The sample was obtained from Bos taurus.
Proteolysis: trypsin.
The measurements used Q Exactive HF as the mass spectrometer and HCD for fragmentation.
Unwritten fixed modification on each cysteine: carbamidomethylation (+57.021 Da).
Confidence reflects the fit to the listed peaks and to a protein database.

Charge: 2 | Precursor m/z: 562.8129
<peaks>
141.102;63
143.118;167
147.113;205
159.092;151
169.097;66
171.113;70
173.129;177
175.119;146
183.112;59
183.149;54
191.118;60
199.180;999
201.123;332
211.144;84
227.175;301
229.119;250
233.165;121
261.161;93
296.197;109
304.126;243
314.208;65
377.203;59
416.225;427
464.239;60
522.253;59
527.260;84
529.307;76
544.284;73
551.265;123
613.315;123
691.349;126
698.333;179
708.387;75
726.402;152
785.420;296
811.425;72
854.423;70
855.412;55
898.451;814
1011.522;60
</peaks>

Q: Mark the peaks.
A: y1 = 147.113; int. IS-CO = 173.129; int. IS-H2O = 183.112; a2 = 199.180; int. IS = 201.123; b2 = 227.175; int. IF-CO = 233.165; int. IF = 261.161; b3-H2O = 296.197; b3 = 314.208; y3 = 377.203; y4 = 464.239; y5 = 551.265; y6 = 698.333; y7 = 811.425; y8 = 898.451; y9 = 1011.522

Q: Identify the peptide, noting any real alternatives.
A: IISIFSSTEK
Conf.: 99%

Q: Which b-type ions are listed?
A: b2 and b3.

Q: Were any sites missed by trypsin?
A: None.